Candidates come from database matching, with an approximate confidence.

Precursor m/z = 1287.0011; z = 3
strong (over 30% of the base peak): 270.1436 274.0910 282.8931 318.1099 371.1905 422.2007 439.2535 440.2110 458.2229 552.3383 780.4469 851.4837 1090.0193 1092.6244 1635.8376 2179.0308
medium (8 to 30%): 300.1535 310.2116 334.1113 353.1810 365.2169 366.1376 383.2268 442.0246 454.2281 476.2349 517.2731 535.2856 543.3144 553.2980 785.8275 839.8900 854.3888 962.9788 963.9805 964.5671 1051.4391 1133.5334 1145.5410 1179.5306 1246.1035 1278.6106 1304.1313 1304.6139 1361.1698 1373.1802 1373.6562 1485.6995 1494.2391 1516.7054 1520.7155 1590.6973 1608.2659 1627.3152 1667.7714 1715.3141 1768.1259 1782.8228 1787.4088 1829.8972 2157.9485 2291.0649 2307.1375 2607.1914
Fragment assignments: 2179.0308 [y19] | 1635.8376 [y29²⁺] | 552.3383 [PVLEL internal] | 1090.0193 [y19²⁺] | 458.2229 [b5-H2O] | 439.2535 [PVLE internal] | 270.1436 [b3-H2O] | 371.1905 [b4-H2O] | 1145.5410 [y20-NH3²⁺] | 310.2116 [IPV internal] | 1179.5306 [y10] | 1246.1035 [y22²⁺] | 1627.3152 [y29-NH3²⁺] | 1520.7155 [y13] | 476.2349 [b5] | 1373.6562 [y12-H2O] | 300.1535 [IDA internal] | 1829.8972 [y33²⁺] | 2307.1375 [y20] | 1278.6106 [y11] | 1667.7714 [y14] | 1051.4391 [y9]
Interpretation: SISTSIPVLELIDALQPNSVNFELVKTEDLSDEDK (very likely)
Formula: C169H276N40O62; Theoretical neutral mass: 3857.9674 Da; Intensity explained: 42%; Cleavages seen: 11 of 34; Protein's organism: Sparus aurata; Measured neutral mass: 3857.981 Da; Residues whose order the peaks leave open: S1-I2, S3-S5, P7-D13, A14-L15, P17-N21, E23-L24, T27-K35

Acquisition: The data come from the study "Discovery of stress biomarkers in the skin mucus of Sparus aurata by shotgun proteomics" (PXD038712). Sampled organism(s): Sparus aurata. The sample: material: skin mucus; treatment: hypoxia. Enzyme: trypsin. Instrument used: Q Exactive.